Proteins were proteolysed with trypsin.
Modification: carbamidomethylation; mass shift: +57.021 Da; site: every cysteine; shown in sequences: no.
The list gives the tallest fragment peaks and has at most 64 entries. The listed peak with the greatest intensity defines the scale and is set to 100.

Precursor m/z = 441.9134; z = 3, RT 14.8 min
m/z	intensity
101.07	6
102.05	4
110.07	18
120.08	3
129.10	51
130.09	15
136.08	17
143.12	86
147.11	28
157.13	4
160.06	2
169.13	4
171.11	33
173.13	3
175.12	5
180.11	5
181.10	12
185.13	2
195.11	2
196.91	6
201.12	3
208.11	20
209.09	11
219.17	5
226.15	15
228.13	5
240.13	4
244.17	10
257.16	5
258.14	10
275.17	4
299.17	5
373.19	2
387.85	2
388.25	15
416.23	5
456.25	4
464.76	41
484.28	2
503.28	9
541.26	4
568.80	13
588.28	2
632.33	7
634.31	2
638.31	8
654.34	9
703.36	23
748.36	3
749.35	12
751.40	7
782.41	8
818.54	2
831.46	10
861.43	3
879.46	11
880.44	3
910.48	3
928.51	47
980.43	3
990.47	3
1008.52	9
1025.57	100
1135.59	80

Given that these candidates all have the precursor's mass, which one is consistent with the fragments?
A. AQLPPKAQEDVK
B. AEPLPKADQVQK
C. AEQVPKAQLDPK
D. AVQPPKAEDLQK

Candidate D. Match counts for b and y ions: 1 for A, 2 for B, 2 for C and 13 for D.

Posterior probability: 0.99
Labelled peaks: y1 (147.11) | y2 (275.17) | y3 (388.25) | y4 (503.28) | y5 (632.33) | y6 (703.36) | y7 (831.46) | y7++ (416.23) | y8 (928.51) | y8++ (464.76) | y9 (1025.57) | b2 (171.11) | b3 (299.17) | y1-H2O (129.10) | y1-NH3 (130.09) | y2-H2O (257.16) | y2-NH3 (258.14) | y8-NH3++ (456.25) | y10-NH3++ (568.80) | a2 (143.12) | PP internal (195.11) | PK internal (226.15) | VQ internal (228.13) | PKAED internal (541.26) | PPKAED internal (638.31) | immonium E (102.05)